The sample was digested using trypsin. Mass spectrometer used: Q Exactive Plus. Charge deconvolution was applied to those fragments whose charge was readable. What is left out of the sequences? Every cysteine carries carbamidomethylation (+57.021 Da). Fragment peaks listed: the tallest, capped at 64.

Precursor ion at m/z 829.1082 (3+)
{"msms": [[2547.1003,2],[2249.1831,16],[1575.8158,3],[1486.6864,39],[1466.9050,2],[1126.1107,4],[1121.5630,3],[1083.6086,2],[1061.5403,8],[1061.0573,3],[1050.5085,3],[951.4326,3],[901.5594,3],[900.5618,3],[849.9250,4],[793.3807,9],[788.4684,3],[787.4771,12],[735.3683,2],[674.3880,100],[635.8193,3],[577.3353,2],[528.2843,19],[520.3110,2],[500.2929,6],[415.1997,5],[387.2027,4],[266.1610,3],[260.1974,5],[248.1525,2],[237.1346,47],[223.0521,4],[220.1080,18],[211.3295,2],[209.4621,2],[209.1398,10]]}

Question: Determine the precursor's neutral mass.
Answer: Result 2484.303 Da; calc: (m/z − 1.00728) × 3.

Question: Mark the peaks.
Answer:
209.14	a2
237.13	b2
260.20	y2
266.16	internal-HK
415.20	internal-PGPY
520.31	y4
528.28	b4
577.34	y5
635.82	b10++
674.39	y6
787.48	y7
793.38	b13++
849.93	b14++
900.56	y8
901.56	y8 iso1
1061.06	y18++
1486.69	b12
2249.18	y19

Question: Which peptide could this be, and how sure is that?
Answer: VHKYERDNIDTDVIIPGPYLK
Conf.: firm, 99%

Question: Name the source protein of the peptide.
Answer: 3-isopropylmalate dehydratase small subunit (leuD2, A0A060HL52), residues 10 to 30.

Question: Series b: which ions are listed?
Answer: b2, b4, b10, b12, b13 and b14.

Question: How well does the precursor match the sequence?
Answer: The expected m/z is 829.1077, making the error +0.6 ppm.

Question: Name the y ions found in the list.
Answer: y2, y4, y5, y6, y7, y8, y18 and y19.